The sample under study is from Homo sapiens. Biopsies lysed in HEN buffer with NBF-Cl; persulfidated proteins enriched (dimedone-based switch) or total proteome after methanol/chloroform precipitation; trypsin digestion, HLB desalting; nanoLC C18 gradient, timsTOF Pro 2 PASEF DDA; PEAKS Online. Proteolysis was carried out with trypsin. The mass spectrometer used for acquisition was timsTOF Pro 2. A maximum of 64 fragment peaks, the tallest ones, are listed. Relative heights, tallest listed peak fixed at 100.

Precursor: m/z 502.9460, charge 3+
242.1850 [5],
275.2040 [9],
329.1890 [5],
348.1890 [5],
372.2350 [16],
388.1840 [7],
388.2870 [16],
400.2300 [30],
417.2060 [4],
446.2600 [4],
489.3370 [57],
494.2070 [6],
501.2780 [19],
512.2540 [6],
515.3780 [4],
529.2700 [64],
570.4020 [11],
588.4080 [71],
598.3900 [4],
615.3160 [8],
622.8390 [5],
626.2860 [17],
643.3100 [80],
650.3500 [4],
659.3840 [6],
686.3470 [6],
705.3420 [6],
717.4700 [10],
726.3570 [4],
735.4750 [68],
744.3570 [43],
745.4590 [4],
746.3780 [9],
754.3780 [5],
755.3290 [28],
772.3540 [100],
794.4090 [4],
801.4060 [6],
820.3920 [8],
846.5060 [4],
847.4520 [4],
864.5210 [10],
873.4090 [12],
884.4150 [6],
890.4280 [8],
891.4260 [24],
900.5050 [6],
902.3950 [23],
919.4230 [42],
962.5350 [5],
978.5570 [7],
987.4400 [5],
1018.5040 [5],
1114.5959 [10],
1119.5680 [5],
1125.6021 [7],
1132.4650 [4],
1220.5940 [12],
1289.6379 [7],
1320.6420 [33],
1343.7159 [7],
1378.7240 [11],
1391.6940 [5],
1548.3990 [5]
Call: RTAAENEFVTLKK
How sure: 0.99
PTMs: none | Elemental formula: C66H111N19O21 | Calculated mass: 1505.8202 Da | Matched intensity: 77% | Bonds covered: 9 of 12 | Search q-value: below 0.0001 | Observed mass: 1505.816 Da | Residues whose order the peaks leave open: R1-A3
Peaks accounted for:
242.1850 [5] [internal-LK],
275.2040 [9] [y(2)],
329.1890 [5] [b(3)],
348.1890 [5] [internal-FVT],
372.2350 [16] [a(4)],
388.1840 [7] [?],
388.2870 [16] [y(3)],
400.2300 [30] [b(4)],
417.2060 [4] [?],
446.2600 [4] [?],
489.3370 [57] [y(4)],
494.2070 [6] [?],
501.2780 [19] [a(5)],
512.2540 [6] [b(5)-NH3],
515.3780 [4] [?],
529.2700 [64] [b(5)],
570.4020 [11] [y(5)-H2O],
588.4080 [71] [y(5)],
598.3900 [4] [?],
615.3160 [8] [a(6)],
622.8390 [5] [?],
626.2860 [17] [b(6)-NH3],
643.3100 [80] [b(6)],
650.3500 [4] [?],
659.3840 [6] [?],
686.3470 [6] [?],
705.3420 [6] [?],
717.4700 [10] [y(6)-H2O],
726.3570 [4] [?],
735.4750 [68] [y(6)],
744.3570 [43] [a(7)],
745.4590 [4] [?],
746.3780 [9] [?],
754.3780 [5] [?],
755.3290 [28] [b(7)-NH3],
772.3540 [100] [b(7)],
794.4090 [4] [?],
801.4060 [6] [?],
820.3920 [8] [?],
846.5060 [4] [y(7)-H2O],
847.4520 [4] [?],
864.5210 [10] [y(7)],
873.4090 [12] [?],
884.4150 [6] [?],
890.4280 [8] [?],
891.4260 [24] [a(8)],
900.5050 [6] [?],
902.3950 [23] [b(8)-NH3],
919.4230 [42] [b(8)],
962.5350 [5] [?],
978.5570 [7] [y(8)],
987.4400 [5] [?],
1018.5040 [5] [b(9)],
1114.5959 [10] [?],
1119.5680 [5] [?],
1125.6021 [7] [?],
1132.4650 [4] [?],
1220.5940 [12] [?],
1289.6379 [7] [?],
1320.6420 [33] [?],
1343.7159 [7] [b(12)-NH3],
1378.7240 [11] [?],
1391.6940 [5] [?],
1548.3990 [5] [?]